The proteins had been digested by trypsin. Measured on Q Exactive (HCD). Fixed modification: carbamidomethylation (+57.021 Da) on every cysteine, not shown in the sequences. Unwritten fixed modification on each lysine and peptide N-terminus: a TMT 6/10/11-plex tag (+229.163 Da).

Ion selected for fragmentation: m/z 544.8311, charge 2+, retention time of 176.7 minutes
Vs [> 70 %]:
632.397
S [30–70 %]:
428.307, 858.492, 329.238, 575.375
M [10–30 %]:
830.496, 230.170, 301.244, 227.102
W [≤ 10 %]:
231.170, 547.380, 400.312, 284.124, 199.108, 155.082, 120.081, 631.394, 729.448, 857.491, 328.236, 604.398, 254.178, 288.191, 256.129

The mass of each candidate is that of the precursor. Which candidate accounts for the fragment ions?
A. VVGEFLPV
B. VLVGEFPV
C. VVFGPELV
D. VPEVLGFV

C. Matched ions (b and y): 2 for A, 1 for B, 7 for C and 1 for D.

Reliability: 99%
What each peak is:
ion	m/z
imm. F	120.081
int(GP)	155.082
int(PE-CO)	199.108
int(PE)	227.102
cleaved tag	230.170
y2	231.170
int(GPE)	284.124
a1	301.244
b1	329.238
a2	400.312
b2	428.307
a3	547.380
b3	575.375
a4	604.398
b4	632.397
b5	729.448
a6	830.496
b6	858.492